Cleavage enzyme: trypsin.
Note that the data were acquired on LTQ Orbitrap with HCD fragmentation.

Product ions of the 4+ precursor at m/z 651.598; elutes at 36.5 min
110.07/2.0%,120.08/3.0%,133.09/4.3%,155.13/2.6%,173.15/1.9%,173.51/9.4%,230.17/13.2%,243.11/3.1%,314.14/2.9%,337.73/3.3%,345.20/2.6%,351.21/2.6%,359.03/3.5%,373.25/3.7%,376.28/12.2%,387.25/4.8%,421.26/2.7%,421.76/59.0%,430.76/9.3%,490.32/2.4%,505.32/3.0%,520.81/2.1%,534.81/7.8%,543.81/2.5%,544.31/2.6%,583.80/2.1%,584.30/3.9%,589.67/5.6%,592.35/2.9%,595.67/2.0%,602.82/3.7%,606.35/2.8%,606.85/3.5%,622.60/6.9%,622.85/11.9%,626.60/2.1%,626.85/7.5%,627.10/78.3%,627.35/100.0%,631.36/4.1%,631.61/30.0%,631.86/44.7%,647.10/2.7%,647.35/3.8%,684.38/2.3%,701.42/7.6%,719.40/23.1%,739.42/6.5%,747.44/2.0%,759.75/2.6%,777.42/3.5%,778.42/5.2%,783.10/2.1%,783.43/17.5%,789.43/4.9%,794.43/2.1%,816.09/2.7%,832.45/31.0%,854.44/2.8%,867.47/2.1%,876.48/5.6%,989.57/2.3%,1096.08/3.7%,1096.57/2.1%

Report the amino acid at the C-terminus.
Lysine [K].

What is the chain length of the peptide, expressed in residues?
Residue count: 14.

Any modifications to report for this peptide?
Yep: a TMT 6/10/11-plex tag on the N-terminus, a TMT 6/10/11-plex tag on K2, phosphorylation on S4, a TMT 6/10/11-plex tag on K9 and a TMT 6/10/11-plex tag on K14.

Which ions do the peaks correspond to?
- y1, 376.28
- y2, 505.32
- y3, 592.35
- y4, 739.42
- y5, 854.44
- y6^2, 606.35
- y8^2, 719.40
- y10^2, 832.45
- b1, 345.20
- b3^2, 387.25
- b6^2, 583.80
- b4-98^2, 421.76
- b6-98^2, 534.81
- precursor-98^4, 627.10
- precursor-18^4, 647.10
- precursor-17^4, 647.35
- immonium F, 120.08
- tag ion, 230.17
- y6^2+i, 606.85
- precursor-98^4+i, 627.35

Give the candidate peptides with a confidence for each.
{"(tmt)-DK(tmt)AS(ph)PEPEK(tmt)DFSEK(tmt)": "secure"}

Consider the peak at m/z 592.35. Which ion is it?
The ion observed at m/z 592.35 is y3. It represents the last 3 residues (SEK), charge 1+.

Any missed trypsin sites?
The missed-cleavage count is 2, with no cut after K2 and K9.

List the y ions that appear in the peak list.
y1, y2, y3, y4, y5, y6, y8 and y10.